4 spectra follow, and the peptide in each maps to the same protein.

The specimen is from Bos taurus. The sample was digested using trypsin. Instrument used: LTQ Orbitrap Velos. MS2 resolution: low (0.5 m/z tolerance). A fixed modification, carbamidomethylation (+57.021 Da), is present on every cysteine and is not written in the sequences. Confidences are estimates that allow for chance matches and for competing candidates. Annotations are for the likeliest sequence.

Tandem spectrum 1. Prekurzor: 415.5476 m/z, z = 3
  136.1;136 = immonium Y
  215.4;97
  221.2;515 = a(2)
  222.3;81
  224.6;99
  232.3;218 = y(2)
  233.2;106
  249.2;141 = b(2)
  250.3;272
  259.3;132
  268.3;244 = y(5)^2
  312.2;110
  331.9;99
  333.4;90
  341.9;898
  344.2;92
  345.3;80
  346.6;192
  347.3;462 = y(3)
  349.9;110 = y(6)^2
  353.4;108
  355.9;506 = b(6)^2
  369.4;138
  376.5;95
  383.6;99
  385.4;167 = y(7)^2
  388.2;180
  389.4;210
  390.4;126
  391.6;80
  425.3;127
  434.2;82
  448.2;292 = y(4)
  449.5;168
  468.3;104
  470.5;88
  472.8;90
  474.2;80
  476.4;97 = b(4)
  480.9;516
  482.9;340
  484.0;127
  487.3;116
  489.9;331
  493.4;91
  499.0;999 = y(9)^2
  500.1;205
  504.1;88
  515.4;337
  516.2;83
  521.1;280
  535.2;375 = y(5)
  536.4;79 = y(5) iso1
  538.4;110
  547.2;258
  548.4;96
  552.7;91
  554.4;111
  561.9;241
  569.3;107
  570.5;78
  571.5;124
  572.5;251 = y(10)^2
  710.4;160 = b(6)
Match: TFKVAYSTDGR
Estimated confidence: firm

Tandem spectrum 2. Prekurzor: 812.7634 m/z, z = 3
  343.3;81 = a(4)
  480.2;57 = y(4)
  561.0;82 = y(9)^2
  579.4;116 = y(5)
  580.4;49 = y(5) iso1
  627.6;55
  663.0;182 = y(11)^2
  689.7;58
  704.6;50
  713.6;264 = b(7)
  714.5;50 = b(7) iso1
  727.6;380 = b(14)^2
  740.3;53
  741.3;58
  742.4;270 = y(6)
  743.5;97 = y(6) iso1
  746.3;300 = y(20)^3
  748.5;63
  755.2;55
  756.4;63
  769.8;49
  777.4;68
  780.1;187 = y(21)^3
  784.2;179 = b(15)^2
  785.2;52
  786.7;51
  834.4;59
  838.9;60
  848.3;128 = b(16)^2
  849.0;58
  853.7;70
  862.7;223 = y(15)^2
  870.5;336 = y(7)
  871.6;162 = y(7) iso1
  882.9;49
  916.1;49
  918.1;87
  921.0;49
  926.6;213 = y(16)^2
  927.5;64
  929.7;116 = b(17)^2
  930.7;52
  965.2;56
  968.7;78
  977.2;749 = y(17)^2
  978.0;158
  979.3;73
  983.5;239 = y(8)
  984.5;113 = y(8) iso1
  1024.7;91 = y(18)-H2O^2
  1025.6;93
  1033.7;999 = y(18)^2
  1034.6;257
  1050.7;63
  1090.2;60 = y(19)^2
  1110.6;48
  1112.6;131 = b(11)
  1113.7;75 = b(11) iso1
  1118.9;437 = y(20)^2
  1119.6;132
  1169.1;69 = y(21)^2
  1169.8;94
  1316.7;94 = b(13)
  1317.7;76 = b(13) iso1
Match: VTGIITQGARDFGHIQYVAAYR
Estimated confidence: firm

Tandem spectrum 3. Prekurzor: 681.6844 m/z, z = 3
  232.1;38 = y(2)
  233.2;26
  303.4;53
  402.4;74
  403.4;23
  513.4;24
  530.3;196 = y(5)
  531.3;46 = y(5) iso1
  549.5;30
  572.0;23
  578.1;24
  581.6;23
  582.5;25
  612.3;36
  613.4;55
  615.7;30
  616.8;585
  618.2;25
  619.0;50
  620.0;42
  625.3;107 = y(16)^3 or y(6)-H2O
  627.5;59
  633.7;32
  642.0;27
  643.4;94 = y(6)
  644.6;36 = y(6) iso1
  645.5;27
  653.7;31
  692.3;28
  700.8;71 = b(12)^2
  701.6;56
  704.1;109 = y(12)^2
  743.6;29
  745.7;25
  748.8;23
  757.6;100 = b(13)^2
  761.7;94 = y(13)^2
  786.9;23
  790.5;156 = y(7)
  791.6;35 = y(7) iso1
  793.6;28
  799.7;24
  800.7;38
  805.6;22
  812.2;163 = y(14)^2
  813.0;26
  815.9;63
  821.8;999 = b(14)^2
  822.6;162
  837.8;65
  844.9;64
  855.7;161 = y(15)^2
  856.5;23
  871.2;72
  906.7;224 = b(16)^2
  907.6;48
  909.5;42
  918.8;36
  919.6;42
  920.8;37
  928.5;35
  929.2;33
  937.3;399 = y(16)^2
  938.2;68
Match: VAYSTDGRQFQFIQVAGR
Estimated confidence: firm

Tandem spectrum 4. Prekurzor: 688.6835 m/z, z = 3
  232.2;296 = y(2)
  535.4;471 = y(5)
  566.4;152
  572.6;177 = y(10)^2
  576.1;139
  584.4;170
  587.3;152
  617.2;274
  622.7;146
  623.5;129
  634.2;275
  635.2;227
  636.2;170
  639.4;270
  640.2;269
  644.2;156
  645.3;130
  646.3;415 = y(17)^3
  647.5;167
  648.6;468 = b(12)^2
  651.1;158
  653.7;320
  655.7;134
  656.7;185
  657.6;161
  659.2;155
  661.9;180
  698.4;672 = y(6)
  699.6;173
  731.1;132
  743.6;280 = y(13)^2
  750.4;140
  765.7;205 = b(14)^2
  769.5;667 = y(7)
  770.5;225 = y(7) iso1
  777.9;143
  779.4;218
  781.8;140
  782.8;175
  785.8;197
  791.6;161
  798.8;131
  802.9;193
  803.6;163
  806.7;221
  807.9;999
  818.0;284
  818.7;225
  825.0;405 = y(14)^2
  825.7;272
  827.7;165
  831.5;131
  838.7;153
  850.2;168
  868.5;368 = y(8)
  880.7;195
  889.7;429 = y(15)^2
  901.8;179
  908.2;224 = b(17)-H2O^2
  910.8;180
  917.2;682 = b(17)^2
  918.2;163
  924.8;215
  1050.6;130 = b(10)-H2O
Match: AGSAEYLKTFKVAYSTDGR
Estimated confidence: firm

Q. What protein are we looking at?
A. Lactadherin (MFGE8, Q95114).

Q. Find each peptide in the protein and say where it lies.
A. AGSAEYLKTFKVAYSTDGR (188-206), TFKVAYSTDGR (196-206), VAYSTDGRQFQFIQVAGR (199-216), VTGIITQGARDFGHIQYVAAYR (339-360).

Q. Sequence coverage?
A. A total of 51 of 427 residues (12%).